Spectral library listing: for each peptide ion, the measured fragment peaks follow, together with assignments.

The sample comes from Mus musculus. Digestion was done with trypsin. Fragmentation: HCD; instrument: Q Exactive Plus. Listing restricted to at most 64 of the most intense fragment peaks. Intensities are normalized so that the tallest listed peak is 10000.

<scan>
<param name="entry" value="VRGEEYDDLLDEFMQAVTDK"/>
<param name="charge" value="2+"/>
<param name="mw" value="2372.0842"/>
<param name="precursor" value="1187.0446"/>
<productMz>175.119 226.118 227.102 230.077 242.149 245.076 262.139 277.117 299.172 341.218 343.160 363.186 392.145 442.238 456.245 461.114 462.255 533.292 571.283 641.299 644.320 653.302 661.356 717.820 751.380 788.368 791.354 792.389 849.371 939.461 956.425 964.399 965.388 1017.439 1068.503 1077.481 1162.568 1164.509 1168.549 1178.043 1183.528 1190.565 1293.563 1296.632 1305.594 1408.578 1409.690 1434.634 1510.226 1521.667 1524.724 1553.708 1581.706 1668.736 1684.771 1712.739 1812.802 1840.801 1883.824 1911.844 1982.918 2010.911 2011.881 2226.998</productMz>
<int>1522 1304 1300 2137 1592 1197 2923 1221 1165 1214 2965 9985 1451 1288 1383 1300 4945 5441 1779 1522 1632 2345 2035 3868 1490 1416 2227 3047 6793 2746 2793 9486 2084 2400 3299 4382 1343 1393 1481 3177 2234 5930 1309 1424 10000 3012 3367 6983 1281 2108 2418 1423 5850 1406 1990 5840 1380 4282 1805 4287 2868 5446 2746 1971</int>
<assignment>"" "" "" "" "" "int. DE" "y(2)" "int. EF" "int. QAV" "" "" "y(3)" "int. DEF" "b(4)" "" "" "y(4)" "y(5)" "b(5)" "" "y(6)-NH3" "b(11)++" "y(6)" "b(12)++" "" "" "b(13)++" "y(7)" "b(7)" "y(8)" "b(16)++" "b(8)" "" "" "y(9)" "b(9)" "a(10)" "" "" "precursor-H2O++" "y(10)" "b(10)" "" "" "b(11)" "" "y(12)" "b(12)" "" "" "y(13)" "a(13)" "b(13)" "" "" "b(14)" "a(15)" "b(15)" "" "b(16)" "a(17)" "b(17)" "" "b(19)"</assignment>
</scan>
Match probability: 99%